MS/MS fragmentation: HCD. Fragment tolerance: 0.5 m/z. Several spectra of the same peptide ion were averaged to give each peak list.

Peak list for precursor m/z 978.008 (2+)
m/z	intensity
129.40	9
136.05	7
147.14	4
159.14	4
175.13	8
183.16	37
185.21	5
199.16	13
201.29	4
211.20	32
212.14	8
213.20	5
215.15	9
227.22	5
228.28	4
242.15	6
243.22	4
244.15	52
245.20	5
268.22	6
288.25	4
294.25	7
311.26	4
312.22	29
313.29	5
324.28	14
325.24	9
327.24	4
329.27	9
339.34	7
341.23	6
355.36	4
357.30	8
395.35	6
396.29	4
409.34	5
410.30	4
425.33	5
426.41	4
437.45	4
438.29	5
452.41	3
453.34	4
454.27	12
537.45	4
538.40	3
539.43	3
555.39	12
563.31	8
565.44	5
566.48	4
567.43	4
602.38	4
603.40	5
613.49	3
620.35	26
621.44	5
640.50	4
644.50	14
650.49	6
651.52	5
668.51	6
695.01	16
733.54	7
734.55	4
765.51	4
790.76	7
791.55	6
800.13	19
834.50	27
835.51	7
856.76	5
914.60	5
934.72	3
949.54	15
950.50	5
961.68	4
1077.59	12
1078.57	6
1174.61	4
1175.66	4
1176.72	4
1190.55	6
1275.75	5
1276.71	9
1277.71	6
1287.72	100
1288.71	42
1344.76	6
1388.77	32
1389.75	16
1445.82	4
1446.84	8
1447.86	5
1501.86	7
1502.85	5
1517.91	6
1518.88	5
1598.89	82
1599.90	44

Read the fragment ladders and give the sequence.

Precursor m/z 978.008, charge 2+, neutral mass 1954.001 Da.

Beginning at water plus a proton (19.018), read the y ions from the C-terminus:
y1 175.13: +156.11 = R
y? 563.31: +388.18 = a stretch of undetermined residues
y? 620.35: +57.04 = G
y? 733.54: +113.19 = L/I
y? 834.50: +100.96 = T
y? 949.54: +115.04 = D
y? 1077.59: +128.05 = K/Q
y? 1287.72: +210.13 = a gap consistent with L/I + P
y? 1388.77: +101.05 = T
y? 1501.86: +113.09 = L/I
y? 1598.89: +97.03 = P
Whole peptide (MH+) minus the last y ion: 356.12 = a stretch of undetermined residues

b ladder, starting at 1.007 for a proton, read from the N-terminus:
b? 244.15: +243.14 = a gap consistent with D + K/Q, or E + N, or G + W, or R + S
b? 357.30: +113.15 = L/I
b? 454.27: +96.97 = P
b? 567.43: +113.16 = L/I
b? 668.51: +101.08 = T
b? 765.51: +97.00 = P

The complement of y 1077.59 lies 112.92 from b 765.51: L/I

These singly charged ions give only part of the sequence: [243.14]LPLTPL(K/Q)DTLG[388.18]R. I and L are not distinguished.

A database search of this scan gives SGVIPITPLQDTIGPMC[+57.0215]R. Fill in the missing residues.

243.14 Da is SGV, whose residues add up to 243.122.
388.18 Da is PMC[+57.0215], whose residues add up to 388.124.
The peptide's calculated mass is 1954.002 Da.

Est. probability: 0.99
Fragment annotation: 175.13: y1; 563.31: y4; 620.35: y5; 733.54: y6; 834.50: y7; 949.54: y8; 1077.59: y9; 1287.72: y11; 644.50: y11 2+; 1388.77: y12; 695.01: y12 2+; 1501.86: y13; 1598.89: y14; 800.13: y14 2+; 934.72: y17 2+; 244.15: b3; 357.30: b4; 454.27: b5; 567.43: b6; 668.51: b7; 765.51: b8; 602.38: y5-H2O; 603.40: y5-NH3; 339.34: b4-H2O; 650.49: b7-H2O; 329.27: a4; 640.50: a7; 621.44: y5 M+1; 734.55: y6 M+1; 835.51: y7 M+1; 950.50: y8 M+1; 1078.57: y9 M+1; 1288.71: y11 M+1; 1389.75: y12 M+1; 1502.85: y13 M+1; 1599.90: y14 M+1